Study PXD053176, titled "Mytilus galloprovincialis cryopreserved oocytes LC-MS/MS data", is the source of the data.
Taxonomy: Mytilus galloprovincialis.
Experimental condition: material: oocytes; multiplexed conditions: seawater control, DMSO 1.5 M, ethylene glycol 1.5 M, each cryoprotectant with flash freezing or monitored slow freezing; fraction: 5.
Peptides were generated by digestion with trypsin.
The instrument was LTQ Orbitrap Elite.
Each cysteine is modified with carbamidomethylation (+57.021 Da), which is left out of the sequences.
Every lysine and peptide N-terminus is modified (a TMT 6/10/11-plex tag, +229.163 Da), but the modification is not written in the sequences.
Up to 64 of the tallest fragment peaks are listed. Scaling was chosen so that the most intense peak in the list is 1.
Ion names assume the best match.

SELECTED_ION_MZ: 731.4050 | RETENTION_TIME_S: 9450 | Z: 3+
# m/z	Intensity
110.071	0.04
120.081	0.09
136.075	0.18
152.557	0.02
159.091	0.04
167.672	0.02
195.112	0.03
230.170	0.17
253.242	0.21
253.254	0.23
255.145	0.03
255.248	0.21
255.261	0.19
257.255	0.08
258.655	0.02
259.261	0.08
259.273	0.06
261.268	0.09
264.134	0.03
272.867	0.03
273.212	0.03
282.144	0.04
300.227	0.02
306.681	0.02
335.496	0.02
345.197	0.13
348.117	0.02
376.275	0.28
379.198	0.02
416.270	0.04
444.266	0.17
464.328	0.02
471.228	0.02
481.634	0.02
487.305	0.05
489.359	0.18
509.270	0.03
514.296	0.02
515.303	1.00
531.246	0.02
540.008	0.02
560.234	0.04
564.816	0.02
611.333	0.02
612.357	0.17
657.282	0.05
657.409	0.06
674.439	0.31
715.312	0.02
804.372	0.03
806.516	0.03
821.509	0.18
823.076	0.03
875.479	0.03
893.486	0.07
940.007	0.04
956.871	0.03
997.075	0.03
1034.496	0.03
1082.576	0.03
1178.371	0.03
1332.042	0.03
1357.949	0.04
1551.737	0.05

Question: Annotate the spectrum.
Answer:
ion	m/z
Imm-F	120.081
Imm-Y	136.075
internal-PP	195.112
cleaved tag	230.170
internal-PPS-H2O	264.134
internal-PPS	282.144
b1	345.197
y1	376.275
internal-PPPS	379.198
a2	416.270
b2	444.266
a3	487.305
y2	489.359
b3	515.303
internal-PPSYD	560.234
b4	612.357
y4-NH3	657.409
y4	674.439
y5	821.509
b7-H2O	875.479
b7	893.486

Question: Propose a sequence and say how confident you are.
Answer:
#1 DVAPPPSYDSLFGQLK (99%)

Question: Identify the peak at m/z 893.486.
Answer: The signal at m/z 893.486 corresponds to b7, namely the first 7 residues (DVAPPPS), charge 1+.

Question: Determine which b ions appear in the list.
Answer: b1, b2, b3, b4 and b7.